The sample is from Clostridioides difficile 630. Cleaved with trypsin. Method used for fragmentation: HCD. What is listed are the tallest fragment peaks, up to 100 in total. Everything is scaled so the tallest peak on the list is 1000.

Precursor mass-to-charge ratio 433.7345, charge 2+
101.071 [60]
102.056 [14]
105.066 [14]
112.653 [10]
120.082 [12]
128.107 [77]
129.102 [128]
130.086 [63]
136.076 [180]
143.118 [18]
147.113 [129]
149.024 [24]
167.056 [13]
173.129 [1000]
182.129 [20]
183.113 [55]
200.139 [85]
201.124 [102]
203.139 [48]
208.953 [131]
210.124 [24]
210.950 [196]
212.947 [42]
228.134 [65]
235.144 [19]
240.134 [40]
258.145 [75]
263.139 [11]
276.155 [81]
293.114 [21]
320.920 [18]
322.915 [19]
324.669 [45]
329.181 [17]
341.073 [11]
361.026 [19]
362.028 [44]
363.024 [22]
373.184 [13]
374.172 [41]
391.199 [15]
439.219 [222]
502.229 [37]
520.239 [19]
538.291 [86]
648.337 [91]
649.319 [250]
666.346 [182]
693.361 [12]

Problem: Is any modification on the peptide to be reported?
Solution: No.

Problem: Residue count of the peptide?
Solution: Peptide length = 7 residues.

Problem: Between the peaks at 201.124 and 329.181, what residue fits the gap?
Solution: The observed gap, 128.057, agrees with the residue mass of glutamine (Q), 128.059.

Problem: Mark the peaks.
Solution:
147.113: y(1) +K
276.155: y(2) +E
439.219: y(3) +Y
538.291: y(4) +V
666.346: y(5) +Q
201.124: b(2) +SI
329.181: b(3) +Q
129.102: y(1)-H2O
130.086: y(1)-NH3
258.145: y(2)-H2O
648.337: y(5)-H2O
649.319: y(5)-NH3
324.669: y(5)-H2O^2
183.113: b(2)-H2O
173.129: a(2)
200.139: internal-QV-CO
228.134: internal-QV
235.144: internal-VY-CO
263.139: internal-VY
293.114: internal-YE
391.199: internal-QVY
520.239: internal-QVYE
101.071: imm(Q)
102.056: imm(E)
136.076: imm(Y)

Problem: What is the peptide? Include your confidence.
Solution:
1) SIQVYEK	98%